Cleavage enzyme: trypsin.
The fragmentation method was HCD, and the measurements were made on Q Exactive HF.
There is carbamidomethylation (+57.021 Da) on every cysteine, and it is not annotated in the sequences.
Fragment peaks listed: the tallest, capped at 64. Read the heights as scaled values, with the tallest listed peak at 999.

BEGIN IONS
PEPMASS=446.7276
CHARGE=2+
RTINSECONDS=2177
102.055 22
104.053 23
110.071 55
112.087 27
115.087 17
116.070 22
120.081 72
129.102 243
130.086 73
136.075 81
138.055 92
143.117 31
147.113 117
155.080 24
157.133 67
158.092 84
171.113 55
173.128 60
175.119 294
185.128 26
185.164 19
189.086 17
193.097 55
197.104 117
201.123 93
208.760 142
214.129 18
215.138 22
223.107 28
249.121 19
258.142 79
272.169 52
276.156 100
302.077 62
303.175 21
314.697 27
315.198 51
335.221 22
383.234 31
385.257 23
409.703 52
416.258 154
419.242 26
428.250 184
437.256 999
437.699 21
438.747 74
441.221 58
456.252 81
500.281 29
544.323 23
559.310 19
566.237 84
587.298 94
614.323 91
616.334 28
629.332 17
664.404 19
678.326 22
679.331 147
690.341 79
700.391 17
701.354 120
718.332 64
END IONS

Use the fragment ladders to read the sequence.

For the precursor at m/z 446.7276 in charge state 2+, the neutral mass is 891.441 Da.

Reading from the C-terminal end, the y series starts at water plus a proton (19.018):
y1 175.119: +156.101 = R
y ion 566.237: +391.118 = an unresolved gap
y ion 679.331: +113.094 = L/I
What remains between the final y ion and the whole peptide (MH+)? 213.12 = perhaps G + R, or N + V (order unknown)

b ladder, read from the N-terminal end, beginning with a proton (1.007):
b2 214.129: +213.122 = perhaps G + R, or N + V (order unknown)
b4 456.252: +242.123 = perhaps E + L/I, or K + N (order unknown)
b5 587.298: +131.046 = M
b6 718.332: +131.034 = M
Delta (MH+ - H2O - last b): 156.11 = R

b 456.252 plus y 566.237 differs from the neutral mass plus two protons by 129.03 = E

Partial sequence: [213.122 Da]LEMMR. L stands for leucine or isoleucine, which have the same mass.

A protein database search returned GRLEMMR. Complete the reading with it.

213.122: GR, 213.123 by calculation
Total: 891.442 Da calculated, 891.441 Da from the precursor.

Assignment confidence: high
What each peak is:
y1 +R 175.119
y4 +EMM 566.237
y5 +L 679.331
b2 +GR 214.129
b4 +LE 456.252
b5 +M 587.298
b6 +M 718.332
y1-NH3 158.092
y6-NH3^2 409.703
b2-NH3 197.104
a6 690.341
E immonium 102.055
M immonium 104.053
R-NH3 immonium 112.087